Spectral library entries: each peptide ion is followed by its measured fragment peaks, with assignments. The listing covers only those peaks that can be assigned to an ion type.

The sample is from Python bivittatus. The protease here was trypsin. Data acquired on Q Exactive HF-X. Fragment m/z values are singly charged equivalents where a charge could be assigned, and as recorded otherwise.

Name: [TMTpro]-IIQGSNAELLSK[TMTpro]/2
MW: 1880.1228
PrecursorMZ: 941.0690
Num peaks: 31
305.214 11 intact tag
390.303 10 a1
418.298 28 b1
451.320 18 y1
531.382 14 b2
538.352 19 y2
631.448 1 a3
651.436 10 y3
659.441 10 b3
716.462 3 b4
764.520 8 y4
803.495 3 b5
893.563 4 y5
917.538 6 b6
932.064 2 p-H2O²⁺
960.579 1 a7
964.600 4 y6
988.575 6 b7
1078.643 3 y7
1089.622 1 a8
1117.618 13 b8
1165.674 3 y8
1222.696 9 y9
1230.700 11 b9
1326.763 1 b10-NH3
1333.730 3 y10-NH3
1343.786 8 b10
1350.755 6 y10
1430.818 3 b11
1463.840 8 y11
1881.125 100 p
Estimated confidence: near certain

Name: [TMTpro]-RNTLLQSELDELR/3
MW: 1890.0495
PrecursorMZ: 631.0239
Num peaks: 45
112.087 3 immonium R-NH3
158.092 8 y1-NH3
175.119 29 y1
217.082 3 SE internal
231.161 2 b1²⁺
245.077 2 DE internal
271.176 6 y2-NH3
288.203 44 y2
417.245 30 y3
532.273 5 y4
558.332 3 b2-NH3
625.021 3 p-H2O³⁺
645.356 11 y5
648.411 3 a3
659.379 13 b3-NH3
676.405 3 b3
761.494 7 a4
772.463 9 b4-NH3
774.399 7 y6
789.489 8 b4
861.431 22 y7
874.578 6 a5
885.546 4 b5-NH3
902.573 10 b5
971.477 3 y8-H2O
972.464 8 y8-NH3
989.489 14 y8
1002.638 3 a6
1030.631 12 b6
1099.649 3 b7-H2O
1102.574 16 y9
1117.664 4 b7
1215.659 6 y10
1218.710 6 a8
1228.695 3 b8-H2O
1246.706 22 b8
1316.694 20 y11
1359.790 4 b9
1413.719 2 y12-NH3
1430.745 8 y12
1474.817 38 b10
1575.864 4 a11
1585.842 3 b11-H2O
1603.860 16 b11
1891.053 100 p
Estimated confidence: near certain